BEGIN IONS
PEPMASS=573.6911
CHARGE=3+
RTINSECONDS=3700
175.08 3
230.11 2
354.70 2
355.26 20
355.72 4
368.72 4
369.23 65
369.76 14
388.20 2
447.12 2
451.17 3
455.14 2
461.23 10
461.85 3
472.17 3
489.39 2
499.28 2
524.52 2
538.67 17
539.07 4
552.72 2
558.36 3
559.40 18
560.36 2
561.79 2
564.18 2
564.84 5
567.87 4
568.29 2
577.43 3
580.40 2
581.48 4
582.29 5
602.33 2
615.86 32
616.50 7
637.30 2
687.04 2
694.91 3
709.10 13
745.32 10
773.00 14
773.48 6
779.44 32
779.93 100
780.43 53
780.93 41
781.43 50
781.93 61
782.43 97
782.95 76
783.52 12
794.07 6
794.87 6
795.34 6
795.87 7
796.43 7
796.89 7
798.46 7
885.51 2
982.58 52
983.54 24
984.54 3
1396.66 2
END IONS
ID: (tmtpro)-K(tmtpro)PSPVLWQR, 99%
Modifications: a TMTpro tag on the N-terminus and a TMTpro tag on K1; Chemical formula: C68[13C]14H133N17[15N]4O18; Calculated mass: 1718.0489 Da; Mass error: +1.5 ppm; Backbone bonds with an ion: 7 of 8; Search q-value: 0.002; From protein: Secreted protein (KY5_0072c, A0A291Q0D2); Species: Streptomyces formicae; Precursor neutral mass: 1718.051 Da; Residues the ladder does not order: P4-V5
What each peak is: 175.08 (y1), 369.23 (b1²⁺), 461.23 (b3²⁺), 472.17 (y3-NH3), 489.39 (y3), 559.40 (b5²⁺), 567.87 (p-H2O³⁺), 602.33 (y4), 615.86 (b6²⁺), 709.10 (b7²⁺), 773.00 (b8²⁺), 798.46 (y6), 885.51 (y7), 982.58 (y8), 983.54 (y8 M+1)

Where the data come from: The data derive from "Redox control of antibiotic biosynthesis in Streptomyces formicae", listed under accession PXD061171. organism=Streptomyces formicae. Recorded for this sample: material: whole-cell biomass; medium: SFM agar; time: 5 days growth. The peptides result from digestion with trypsin. Note that the data were acquired on Orbitrap Eclipse with CID fragmentation. Fragment masses are of low resolution, good to about 0.5 m/z.